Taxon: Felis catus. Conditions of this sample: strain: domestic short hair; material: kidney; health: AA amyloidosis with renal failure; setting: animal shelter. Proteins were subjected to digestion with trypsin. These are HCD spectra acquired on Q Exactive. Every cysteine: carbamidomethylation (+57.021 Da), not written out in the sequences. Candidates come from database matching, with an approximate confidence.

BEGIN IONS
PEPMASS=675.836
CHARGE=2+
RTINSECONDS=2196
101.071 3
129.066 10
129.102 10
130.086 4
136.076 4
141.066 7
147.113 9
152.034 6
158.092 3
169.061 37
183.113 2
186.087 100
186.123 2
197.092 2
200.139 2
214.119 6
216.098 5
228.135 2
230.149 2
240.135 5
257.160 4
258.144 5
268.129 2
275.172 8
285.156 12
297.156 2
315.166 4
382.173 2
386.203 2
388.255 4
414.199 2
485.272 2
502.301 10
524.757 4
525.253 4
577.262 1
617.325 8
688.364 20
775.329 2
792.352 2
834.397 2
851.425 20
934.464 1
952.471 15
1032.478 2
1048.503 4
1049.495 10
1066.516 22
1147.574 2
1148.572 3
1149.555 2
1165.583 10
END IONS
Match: GQVNTYADNLQK - 99%
PTMs: none | Calculated monoisotopic mass: 1349.6575 Da | Backbone bonds with an ion: 10 of 11 | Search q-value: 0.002 | Taxon: Felis catus | Measured neutral mass: 1349.657 Da | Specificity: one end was not made by the enzyme | Order taken from the database: G1-Q2
What each peak is:
147.113,y1
275.172,y2
388.255,y3
502.301,y4
617.325,y5
688.364,y6
851.425,y7
952.471,y8
1066.516,y9
1165.583,y10
186.087,b2
285.156,b3
129.102,y1-H2O
130.086,y1-NH3
258.144,y2-NH3
485.272,y4-NH3
834.397,y7-NH3
934.464,y8-H2O
1048.503,y9-H2O
1049.495,y9-NH3
524.757,y9-H2O^2+
525.253,y9-NH3^2+
1147.574,y10-H2O
169.061,b2-NH3
268.129,b3-NH3
382.173,b4-NH3
158.092,a2
257.160,a3
186.123,int(VN-CO)
200.139,int(QV-CO)
214.119,int(VN)
216.098,int(NT)
228.135,int(QV)
297.156,int(VNT-H2O)
315.166,int(VNT)
414.199,int(ADNL)
101.071,imm. Q
136.076,imm. Y